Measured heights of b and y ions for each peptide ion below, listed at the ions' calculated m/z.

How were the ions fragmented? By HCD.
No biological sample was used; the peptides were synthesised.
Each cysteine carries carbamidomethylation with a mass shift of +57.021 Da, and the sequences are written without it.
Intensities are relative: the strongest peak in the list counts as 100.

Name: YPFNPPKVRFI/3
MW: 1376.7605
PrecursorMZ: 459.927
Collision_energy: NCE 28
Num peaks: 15
218.1394 1 y3(2+)
261.1234 3 b2
380.2474 3 y6(2+)
428.7738 41 y7(2+)
435.2714 2 y3
485.7953 15 y8(2+)
522.2347 1 b4
534.3398 5 y4
559.3295 28 y9(2+)
607.8558 100 y10(2+)
662.4348 3 y5
759.4875 12 y6
856.5403 33 y7
970.5833 9 y8
1117.6517 2 y9

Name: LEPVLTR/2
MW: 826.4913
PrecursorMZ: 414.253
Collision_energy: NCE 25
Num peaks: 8
175.1190 2 y1
243.1339 25 b2
276.1666 2 y2
293.1896 100 y5(2+)
389.2507 17 y3
488.3191 8 y4
585.3719 90 y5
714.4145 2 y6

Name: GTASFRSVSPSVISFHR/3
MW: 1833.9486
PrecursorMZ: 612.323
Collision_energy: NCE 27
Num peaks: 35
159.0764 13 b2
175.1190 10 y1
273.6428 8 y4(2+)
312.1779 8 y2
317.1456 3 b4
330.1848 26 y5(2+)
379.7190 8 y6(2+)
403.7114 2 b8(2+)
423.2350 1 y7(2+)
447.2274 5 b9(2+)
459.2463 22 y3
471.7614 63 y8(2+)
495.7538 9 b10(2+)
515.2775 17 y9(2+)
539.2698 13 b11(2+)
546.2783 100 y4
588.8040 15 b12(2+)
620.3151 3 b6
645.3461 2 b13(2+)
659.3624 88 y5
686.3782 4 y12(2+)
688.8621 4 b14(2+)
707.3471 3 b7
758.4308 22 y6
759.9124 14 y13(2+)
803.4285 34 y14(2+)
806.4155 23 b8
830.9257 4 b16(2+)
838.9470 54 y15(2+)
845.4628 22 y7
893.4476 56 b9
942.5156 25 y8
1029.5476 8 y9
1077.5323 20 b11
1176.6007 27 b12

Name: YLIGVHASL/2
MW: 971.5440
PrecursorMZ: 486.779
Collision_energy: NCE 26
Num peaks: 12
132.1019 2 y1
219.1339 2 y2
277.1547 51 b2
348.7056 6 y7(2+)
390.2387 2 b3
405.2476 2 y8(2+)
427.2299 12 y4
526.2984 3 y5
583.3198 38 y6
696.4039 100 y7
809.4880 14 y8
841.4567 2 b8

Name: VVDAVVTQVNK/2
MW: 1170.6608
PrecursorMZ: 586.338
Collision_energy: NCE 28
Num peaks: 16
147.1128 14 y1
199.1441 30 b2
261.1557 7 y2
314.1711 21 b3
360.2242 8 y3
385.2082 35 b4
484.2766 15 b5
488.2827 6 y4
583.3450 3 b6
589.3304 28 y5
688.3988 55 y6
787.4672 26 y7
858.5043 16 y8
973.5313 100 y9
1025.5626 3 b10
1072.5997 9 y10

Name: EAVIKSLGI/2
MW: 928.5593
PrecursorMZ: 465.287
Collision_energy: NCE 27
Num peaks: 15
132.1019 26 y1
189.1234 43 y2
201.0870 32 b2
300.1554 13 b3
302.2074 2 y3
315.7129 6 y6(2+)
365.2471 11 y7(2+)
371.2289 1 b7(2+)
389.2395 5 y4
413.2395 1 b4
517.3344 100 y5
630.4185 83 y6
729.4869 28 y7
798.4720 2 b8
800.5240 3 y8

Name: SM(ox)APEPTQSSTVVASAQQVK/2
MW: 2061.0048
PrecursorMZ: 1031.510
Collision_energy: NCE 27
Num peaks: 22
235.0747 23 b2
246.1812 5 y2
306.1118 43 b3
374.2398 8 y3
502.2984 9 y4
532.2072 36 b5
573.3355 11 y5
660.3675 21 y6
730.3076 12 b7
731.4046 31 y7
765.9097 47 y15(2+)
830.4730 31 y8
858.3662 11 b8
878.9574 100 y17(2+)
914.4760 76 y18(2+)
1030.5891 12 y10
1117.6212 12 y11
1204.6532 30 y12
1331.6147 9 b13
1332.7118 15 y13
1530.8123 50 y15
1756.9076 11 y17

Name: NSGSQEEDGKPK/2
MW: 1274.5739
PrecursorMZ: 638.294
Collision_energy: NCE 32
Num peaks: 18
147.1128 23 y1
202.0822 62 b2
244.1656 100 y2
259.1037 11 b3
346.1357 14 b4
429.2820 27 y4
465.7300 4 y8(2+)
474.1943 5 b5
509.2460 6 y9(2+)
537.7567 32 y10(2+)
544.3090 24 y5
581.2728 50 y11(2+)
673.3515 36 y6
802.3941 50 y7
930.4527 27 y8
1017.4847 25 y9
1032.4229 5 b10
1074.5062 63 y10

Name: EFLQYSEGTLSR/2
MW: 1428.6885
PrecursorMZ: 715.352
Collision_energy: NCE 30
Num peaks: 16
175.1190 4 y1
262.1510 6 y2
277.1183 37 b2
375.2350 4 y3
390.2024 7 b3
476.2827 4 y4
518.2609 3 b4
520.7540 1 y9(2+)
533.3042 24 y5
577.2960 1 y10(2+)
662.3468 16 y6
681.3243 2 b5
749.3788 67 y7
912.4421 100 y8
1040.5007 46 y9
1153.5848 21 y10

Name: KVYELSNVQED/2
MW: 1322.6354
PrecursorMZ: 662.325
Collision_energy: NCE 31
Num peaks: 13
134.0448 52 y1
228.1707 10 b2
263.0874 30 y2
391.1460 25 y3
391.2340 17 b3
417.7214 5 b7(2+)
467.2556 13 b8(2+)
520.2766 27 b4
633.3607 55 b5
720.3926 20 b6
834.4356 100 b7
933.5040 77 b8
1061.5626 47 b9

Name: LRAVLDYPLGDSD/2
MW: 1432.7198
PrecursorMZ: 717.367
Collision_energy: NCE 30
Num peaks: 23
134.0448 5 y1
221.0768 44 y2
270.1924 2 b2
336.1038 5 y3
341.2296 2 b3
393.1252 7 y4
416.2398 7 b7(2+)
440.2980 11 b4
464.7662 12 b8(2+)
506.2093 4 y5
521.3082 2 b9(2+)
549.8190 2 b10(2+)
553.3820 12 b5
603.2620 55 y6
607.3324 1 b11(2+)
650.8484 2 b12(2+)
668.4090 66 b6
766.3254 8 y7
831.4723 100 b7
928.5251 2 b8
1041.6091 39 b9
1098.6306 13 b10
1213.6576 18 b11

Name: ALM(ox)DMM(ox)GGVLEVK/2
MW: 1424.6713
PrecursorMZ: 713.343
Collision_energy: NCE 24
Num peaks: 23
147.1128 26 y1
185.1284 14 b2
246.1812 37 y2
332.1638 14 b3
375.2238 23 y3
447.1908 15 b4
488.3079 24 y4
578.2313 12 b5
587.3763 5 y5
621.2823 100 y11(2+)
644.3978 7 y6
677.8244 26 y12(2+)
701.4192 38 y7
725.2667 11 b6
839.3096 3 b8
848.4546 37 y8
938.3781 12 b9
979.4951 16 y9
1051.4620 11 b10
1094.5221 51 y10
1180.5046 10 b11
1241.5575 16 y11
1279.5731 7 b12